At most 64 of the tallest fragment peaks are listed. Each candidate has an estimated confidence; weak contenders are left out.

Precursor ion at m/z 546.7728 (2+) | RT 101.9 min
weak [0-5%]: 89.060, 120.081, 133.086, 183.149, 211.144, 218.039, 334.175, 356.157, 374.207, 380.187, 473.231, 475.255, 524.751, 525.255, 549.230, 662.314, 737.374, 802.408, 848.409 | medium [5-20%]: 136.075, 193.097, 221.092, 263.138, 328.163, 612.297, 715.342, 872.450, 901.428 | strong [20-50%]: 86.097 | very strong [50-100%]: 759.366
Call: GYIPVEGAWT
Confidence in the match: likely
Other contenders: none in contention
Labelled peaks: 86.10: L/I immonium, 136.08: Y immonium, 183.15: IP-CO internal, 193.10: a(2)+, 211.14: IP internal, 221.09: b(2)+, 334.18: b(3)+, 374.21: YIP internal, 662.31: y(6)+, 759.37: y(7)+, 872.45: y(8)+

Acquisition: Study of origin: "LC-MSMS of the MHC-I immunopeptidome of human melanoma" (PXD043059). Species sampled: Homo sapiens. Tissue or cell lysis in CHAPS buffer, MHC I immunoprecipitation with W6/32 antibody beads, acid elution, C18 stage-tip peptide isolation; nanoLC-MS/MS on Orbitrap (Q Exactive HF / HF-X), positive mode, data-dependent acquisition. Recorded for this sample: extract: MHC class I immunoprecipitated peptides. No protease digestion was performed before the peptides were measured.